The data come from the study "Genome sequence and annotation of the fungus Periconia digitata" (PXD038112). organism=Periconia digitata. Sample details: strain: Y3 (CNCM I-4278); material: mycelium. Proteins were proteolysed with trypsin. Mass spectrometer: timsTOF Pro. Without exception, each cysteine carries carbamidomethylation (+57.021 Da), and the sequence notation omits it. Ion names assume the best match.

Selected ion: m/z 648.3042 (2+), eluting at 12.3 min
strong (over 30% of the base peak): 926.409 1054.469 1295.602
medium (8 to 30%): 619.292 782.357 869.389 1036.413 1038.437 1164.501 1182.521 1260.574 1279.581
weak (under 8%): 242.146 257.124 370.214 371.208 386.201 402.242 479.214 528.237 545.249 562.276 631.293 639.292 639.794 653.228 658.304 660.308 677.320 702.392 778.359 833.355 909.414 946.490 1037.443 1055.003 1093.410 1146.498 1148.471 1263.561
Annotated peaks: 402.24: y3, 562.28: y4, 619.29: y5, 782.36: y6, 869.39: y7, 926.41: y8, 1054.47: y9, 1182.52: y10, 242.15: b2, 370.21: b3, 677.32: b6, 545.25: y4-17, 1037.44: y9-17, 1164.50: y10-18, 639.29: precursor-18^2+, 639.79: precursor-17^2+, 1295.60: precursor, 257.12: int. QQ
Top candidate: IQQGSYGCLNR
Probability correct: 99%
Runners-up: none in contention
Chemical formula: C53H86N18O18S
Theoretical neutral mass: 1294.6088 Da
Backbone bonds with an ion: 8 of 10
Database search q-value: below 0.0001
Neutral mass: 1294.594 Da
Residues the ladder does not order: L9-R11